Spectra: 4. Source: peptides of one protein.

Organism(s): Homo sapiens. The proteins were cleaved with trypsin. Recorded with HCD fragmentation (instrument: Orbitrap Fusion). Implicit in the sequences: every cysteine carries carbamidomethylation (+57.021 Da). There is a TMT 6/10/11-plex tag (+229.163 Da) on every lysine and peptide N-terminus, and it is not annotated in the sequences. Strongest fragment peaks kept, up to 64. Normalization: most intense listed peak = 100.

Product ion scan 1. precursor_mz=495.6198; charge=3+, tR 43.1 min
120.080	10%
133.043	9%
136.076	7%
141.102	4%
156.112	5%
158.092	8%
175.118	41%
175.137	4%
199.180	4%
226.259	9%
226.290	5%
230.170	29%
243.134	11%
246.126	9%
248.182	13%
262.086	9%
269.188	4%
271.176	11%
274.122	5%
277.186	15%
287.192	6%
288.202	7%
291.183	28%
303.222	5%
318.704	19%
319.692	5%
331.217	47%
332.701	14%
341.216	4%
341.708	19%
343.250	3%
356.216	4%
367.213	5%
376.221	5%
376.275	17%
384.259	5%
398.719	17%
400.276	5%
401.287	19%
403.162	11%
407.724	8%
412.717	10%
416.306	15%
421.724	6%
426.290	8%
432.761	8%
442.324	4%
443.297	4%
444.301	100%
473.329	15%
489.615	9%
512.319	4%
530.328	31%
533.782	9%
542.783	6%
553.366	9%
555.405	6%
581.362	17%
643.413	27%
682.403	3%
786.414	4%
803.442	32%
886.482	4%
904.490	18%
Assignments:
y_1 +R	175.118
y_2 +L	288.202
y_3 +L	401.287
y_4 +E	530.328
y_5 +L	643.413
y_6 +C	803.442
y_7 +T	904.490
b_1 +T	331.217
b_2 +L	444.301
b_3 +H	581.362
b_3(2+)	291.183
b_4 +T	682.403
b_4(2+)	341.708
b_5(2+) +C	421.724
b_7(2+) +LE	542.783
y_1-17	158.092
y_2-17	271.176
y_3-17	384.259
y_4-18	512.319
y_6-17	786.414
y_7-18	886.482
b_2-18	426.290
b_4-18(2+)	332.701
b_5-18(2+)	412.717
b_7-18(2+)	533.782
a_1	303.222
a_2	416.306
a_3	553.366
precursor-18(3+)	489.615
int LE	243.134
int CL-28	246.126
int TC	262.086
int CL	274.122
int LEL	356.216
int CLE	403.162
C(cam) immonium	133.043
tag ion	230.170
Putative IDs:
1. TLHTCLELLR, probability 99%

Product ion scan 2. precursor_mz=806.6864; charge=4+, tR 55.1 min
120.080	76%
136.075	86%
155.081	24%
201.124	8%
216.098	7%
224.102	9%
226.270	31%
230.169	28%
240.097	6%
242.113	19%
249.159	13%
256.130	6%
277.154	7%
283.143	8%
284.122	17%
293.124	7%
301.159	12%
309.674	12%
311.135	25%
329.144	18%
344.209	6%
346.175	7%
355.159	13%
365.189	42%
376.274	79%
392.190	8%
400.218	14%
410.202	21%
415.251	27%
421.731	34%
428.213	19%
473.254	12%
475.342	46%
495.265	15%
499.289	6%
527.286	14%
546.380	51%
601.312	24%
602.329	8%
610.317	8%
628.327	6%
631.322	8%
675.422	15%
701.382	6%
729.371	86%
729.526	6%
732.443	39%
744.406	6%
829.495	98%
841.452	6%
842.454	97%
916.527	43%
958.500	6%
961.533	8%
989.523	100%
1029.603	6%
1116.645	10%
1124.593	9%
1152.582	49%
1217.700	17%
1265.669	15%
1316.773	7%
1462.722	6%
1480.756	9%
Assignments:
y_1 +K	376.274
y_2 +V	475.342
y_3 +A	546.380
y_4 +E	675.422
y_5 +G	732.443
y_6 +P	829.495
y_6(2+)	415.251
y_7 +S	916.527
y_8 +L	1029.603
y_9 +S	1116.645
y_10 +T	1217.700
b_1 +N	344.209
b_2 +E	473.254
b_3 +Q	601.312
b_4 +Q	729.371
b_5 +L	842.454
b_6 +F	989.523
b_7 +Y	1152.582
b_8 +I	1265.669
b_10 +SQ	1480.756
a_6	961.533
a_7	1124.593
int PG	155.081
int IS	201.124
int SQ	216.098
int PGS-18	224.102
int PGS	242.113
int YI-28	249.159
int YI	277.154
int PGE	284.122
int PGSS	329.144
int PGEA	355.159
int PGSSV	428.213
F immonium	120.080
Y immonium	136.075
tag ion	230.169
Putative IDs:
1. NEQQLFYISQPGSSVVTSLSPGEAVK, probability 99%

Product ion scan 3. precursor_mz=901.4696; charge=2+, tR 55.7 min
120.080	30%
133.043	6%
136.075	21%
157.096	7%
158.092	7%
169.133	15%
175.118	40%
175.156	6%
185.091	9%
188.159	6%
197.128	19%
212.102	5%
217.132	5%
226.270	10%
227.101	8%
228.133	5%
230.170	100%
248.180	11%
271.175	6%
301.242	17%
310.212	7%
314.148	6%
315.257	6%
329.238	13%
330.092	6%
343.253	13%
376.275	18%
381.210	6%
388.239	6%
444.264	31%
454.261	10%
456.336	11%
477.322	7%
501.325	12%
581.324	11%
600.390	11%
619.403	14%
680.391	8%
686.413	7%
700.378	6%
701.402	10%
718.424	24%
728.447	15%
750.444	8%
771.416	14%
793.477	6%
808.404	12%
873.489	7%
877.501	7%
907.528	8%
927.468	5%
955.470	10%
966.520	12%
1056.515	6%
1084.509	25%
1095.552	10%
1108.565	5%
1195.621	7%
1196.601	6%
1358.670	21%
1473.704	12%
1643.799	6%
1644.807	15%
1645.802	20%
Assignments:
y_1 +R	175.118
y_6	718.424
y_10	1108.565
y_11 +S	1195.621
y_12 +Y	1358.670
y_13 +D	1473.704
b_1 +V	329.238
b_2 +D	444.264
b_6	808.404
b_7 +F	955.470
b_8 +E	1084.509
y_1-17	158.092
y_2-17	271.175
y_6-17	701.402
a_1	301.242
a_8	1056.515
F immonium	120.080
Y immonium	136.075
tag ion	230.170
Putative IDs:
1. VDYSGGFEPFSVLR, probability 99%

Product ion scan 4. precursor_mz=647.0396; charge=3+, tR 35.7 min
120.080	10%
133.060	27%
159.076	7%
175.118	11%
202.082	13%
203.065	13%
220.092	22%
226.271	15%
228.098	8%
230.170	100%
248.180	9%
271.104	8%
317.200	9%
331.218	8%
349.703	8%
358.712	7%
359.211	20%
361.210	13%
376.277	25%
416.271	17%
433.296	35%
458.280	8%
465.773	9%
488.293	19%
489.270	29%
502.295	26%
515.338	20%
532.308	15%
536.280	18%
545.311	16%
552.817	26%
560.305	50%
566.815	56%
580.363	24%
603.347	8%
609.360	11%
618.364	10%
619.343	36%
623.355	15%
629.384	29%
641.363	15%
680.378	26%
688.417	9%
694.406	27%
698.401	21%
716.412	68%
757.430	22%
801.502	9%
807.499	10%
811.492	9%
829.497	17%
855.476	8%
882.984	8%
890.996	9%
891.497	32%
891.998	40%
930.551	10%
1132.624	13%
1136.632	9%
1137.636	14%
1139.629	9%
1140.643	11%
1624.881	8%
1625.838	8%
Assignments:
y_1 +K	376.277
y_2 +G	433.296
y_3 +F	580.363
y_4 +N	694.406
y_5 +I	807.499
b_1 +E	359.211
b_5(2+)	502.295
b_6 +E	1132.624
b_6(2+)	566.815
b_7(2+) +I	623.355
b_8(2+) +N	680.378
y_2-17	416.271
a_1	331.218
precursor-17(3+)	641.363
F immonium	120.080
tag ion	230.170
Putative IDs:
1. EKTGEEINFGK, probability 99%

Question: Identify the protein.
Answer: Double-strand break repair protein MRE11 (MRE11, P49959).

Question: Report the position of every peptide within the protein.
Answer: TLHTCLELLR (71-80), NEQQLFYISQPGSSVVTSLSPGEAVK (256-281), VDYSGGFEPFSVLR (367-380), EKTGEEINFGK (406-416).

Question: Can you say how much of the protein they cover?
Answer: The covered part amounts to 61 of 708 residues (9%).